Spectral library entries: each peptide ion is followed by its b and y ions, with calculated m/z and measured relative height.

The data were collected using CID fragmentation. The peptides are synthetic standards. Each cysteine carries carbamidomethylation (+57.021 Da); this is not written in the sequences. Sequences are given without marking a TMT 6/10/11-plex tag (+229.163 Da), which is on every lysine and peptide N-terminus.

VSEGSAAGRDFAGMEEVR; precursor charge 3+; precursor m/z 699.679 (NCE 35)
(274.187 350) "y2";(329.239 90) "b1";(360.671 10) "y6++";(403.230 80) "y3";(416.271 50) "b2";(522.785 100) "b9++";
(527.237 20) "y9++";(532.273 70) "y4";(545.313 160) "b3";(580.299 250) "b10++";(602.335 110) "b4";(605.288 80) "y10++";
(633.798 50) "y11++";(653.833 90) "b11++";(663.313 120) "y5";(669.317 130) "y12++";(689.367 160) "b5";(717.862 150) "b13++";
(720.334 170) "y6";(748.352 40) "y14++";(760.404 140) "b6";(776.862 350) "y15++";(783.383 190) "b14++";(791.372 130) "y7";
(831.441 120) "b7";(841.384 70) "y16++";(847.904 310) "b15++";(884.900 340) "y17++";(888.462 60) "b8";(912.425 1000) "b16++";
(938.440 210) "y8";(961.959 260) "b17++";(1053.467 100) "y9";(1159.590 10) "b10";(1495.696 30) "y14"

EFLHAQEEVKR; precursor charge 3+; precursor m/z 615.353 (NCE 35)
(316.226 217) "y3++";(359.213 304) "b1";(378.716 435) "b4++";(380.748 435) "y4++";(414.234 174) "b5++";(445.269 87) "y5++";
(478.264 391) "b6++";(506.281 435) "b2";(509.298 87) "y6++";(532.377 43) "y2";(542.785 261) "b7++";(544.817 348) "y7++";
(607.306 261) "b8++";(619.365 565) "b3";(631.445 87) "y3";(656.840 87) "b9++";(669.888 217) "y9++";(743.422 1000) "y10++";
(756.424 391) "b4";(760.488 130) "y4";(827.461 261) "b5";(835.469 957) "b10++";(889.530 130) "y5";(955.520 87) "b6";
(1017.589 87) "y6";(1084.562 174) "b7";(1088.626 130) "y7";(1213.605 43) "b8"

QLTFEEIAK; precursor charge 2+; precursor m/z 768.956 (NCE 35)
(358.229 750) "b1";(376.276 510) "y1";(447.313 610) "y2";(471.313 510) "b2";(560.397 570) "y3";(572.361 490) "b3";
(590.345 10) "y8++";(689.440 580) "y4";(719.429 260) "b4";(818.482 490) "y5";(848.472 620) "b5";(965.551 730) "y6";
(977.514 870) "b6";(1066.598 1000) "y7";(1090.598 580) "b7";(1161.635 550) "b8";(1179.682 950) "y8"

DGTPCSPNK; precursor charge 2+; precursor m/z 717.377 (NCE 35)
(345.197 270) "b1";(376.276 130) "y1";(402.219 110) "b2";(466.247 40) "y6++";(490.319 50) "y2";(503.266 510) "b3";
(516.771 10) "y7++";(545.282 30) "y8++";(587.371 380) "y3";(600.319 20) "b4";(674.403 260) "y4";(760.350 80) "b5";
(834.434 40) "y5";(847.382 160) "b6";(931.487 1000) "y6";(944.435 20) "b7";(1032.535 40) "y7";(1058.477 100) "b8";
(1089.556 280) "y8"

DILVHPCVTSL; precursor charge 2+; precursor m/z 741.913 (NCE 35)
(345.197 190) "b1";(404.250 10) "b5++";(456.734 20) "y8++";(458.281 90) "b2";(513.276 60) "y9++";(532.792 240) "b7++";
(569.818 70) "y10++";(571.365 80) "b3";(579.281 20) "y5";(582.326 320) "b8++";(632.850 150) "b9++";(670.434 370) "b4";
(676.333 1000) "y6";(807.493 680) "b5";(813.392 110) "y7";(904.545 10) "b6";(912.461 10) "y8";(1138.629 150) "y10"